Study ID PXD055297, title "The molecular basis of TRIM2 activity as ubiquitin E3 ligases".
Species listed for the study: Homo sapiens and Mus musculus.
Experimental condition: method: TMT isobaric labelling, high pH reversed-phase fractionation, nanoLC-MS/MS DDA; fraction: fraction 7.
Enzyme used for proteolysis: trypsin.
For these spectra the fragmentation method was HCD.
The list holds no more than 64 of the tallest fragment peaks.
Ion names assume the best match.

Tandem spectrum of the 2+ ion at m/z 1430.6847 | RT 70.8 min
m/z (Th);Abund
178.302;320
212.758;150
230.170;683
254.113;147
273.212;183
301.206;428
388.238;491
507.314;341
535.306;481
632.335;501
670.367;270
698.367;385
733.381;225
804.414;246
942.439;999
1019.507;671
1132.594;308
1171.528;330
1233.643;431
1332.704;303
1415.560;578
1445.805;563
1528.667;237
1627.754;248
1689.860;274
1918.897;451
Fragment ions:
- tag ion, 230.170
- a1, 273.212
- b1, 301.206
- b2, 388.238
- a3, 507.314
- b3, 535.306
- y6, 632.335
- b4, 698.367
- y7, 733.381
- y8, 804.414
- b6, 942.439
- y10, 1019.507
- y11, 1132.594
- y12, 1233.643
- y13, 1332.704
- b11, 1415.560
- y14, 1445.805
- b12, 1528.667
- y16, 1689.860
Call: [+229.1629]-ASFYEDGGDEDIVTISQATPSSVSR [confident]
Modified residues: a TMT 6/10/11-plex tag on the N-terminus; Formula: C119[13C]4H191N30[15N]O47; Monoisotopic mass: 2859.3613 Da; Bonds covered: 14 of 24; Termini: one end was not made by the enzyme; Residues whose order the peaks leave open: E5-D6, G7-D9, E10-D11, S16-Q17, P20-R25